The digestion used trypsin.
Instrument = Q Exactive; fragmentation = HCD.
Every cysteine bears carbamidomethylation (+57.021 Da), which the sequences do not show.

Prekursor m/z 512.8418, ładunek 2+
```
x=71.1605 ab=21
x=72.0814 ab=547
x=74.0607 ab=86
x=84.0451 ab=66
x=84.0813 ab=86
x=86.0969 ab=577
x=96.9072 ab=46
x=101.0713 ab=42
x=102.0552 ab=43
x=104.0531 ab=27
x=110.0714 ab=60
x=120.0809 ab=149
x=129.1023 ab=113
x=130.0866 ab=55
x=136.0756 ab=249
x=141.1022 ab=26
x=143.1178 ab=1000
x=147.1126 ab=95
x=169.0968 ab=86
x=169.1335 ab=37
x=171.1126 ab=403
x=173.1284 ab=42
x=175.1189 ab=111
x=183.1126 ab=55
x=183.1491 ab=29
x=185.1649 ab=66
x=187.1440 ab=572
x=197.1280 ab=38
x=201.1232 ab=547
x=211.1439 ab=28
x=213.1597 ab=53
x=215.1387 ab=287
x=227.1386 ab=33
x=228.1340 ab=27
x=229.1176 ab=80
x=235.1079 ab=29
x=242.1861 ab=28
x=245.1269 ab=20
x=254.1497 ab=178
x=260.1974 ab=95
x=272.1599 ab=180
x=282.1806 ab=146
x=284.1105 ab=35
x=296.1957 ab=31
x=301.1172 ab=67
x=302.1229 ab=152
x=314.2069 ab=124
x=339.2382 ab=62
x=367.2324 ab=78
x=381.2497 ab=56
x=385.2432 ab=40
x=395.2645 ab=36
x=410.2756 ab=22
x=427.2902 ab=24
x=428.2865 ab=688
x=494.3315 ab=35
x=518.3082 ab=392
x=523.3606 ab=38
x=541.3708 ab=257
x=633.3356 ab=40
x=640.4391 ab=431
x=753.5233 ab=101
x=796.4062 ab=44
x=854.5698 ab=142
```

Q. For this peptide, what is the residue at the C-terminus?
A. Lysine [K].

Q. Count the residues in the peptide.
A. Residue count: 10.

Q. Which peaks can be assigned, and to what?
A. 72.0814 [imm V], 84.0813 [imm K-17], 86.0969 [imm L/I], 129.1023 [y(1)-18], 130.0866 [y(1)-17], 147.1126 [y(1)], 173.1284 [a(2)], 183.1126 [b(2)-18], 201.1232 [b(2)], 242.1861 [y(2)-18], 260.1974 [y(2)], 282.1806 [internal APL], 296.1957 [b(3)-18], 314.2069 [b(3)], 367.2324 [b(4)-18], 381.2497 [internal VAPL], 385.2432 [b(4)], 395.2645 [internal APLL], 541.3708 [y(5)], 640.4391 [y(6)]

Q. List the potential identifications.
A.
1. SLLAVAPLLK - confident

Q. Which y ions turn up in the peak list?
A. y1, y2, y5 and y6.

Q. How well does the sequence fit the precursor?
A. Calculation gives m/z 512.8419, hence an error of -0.2 ppm.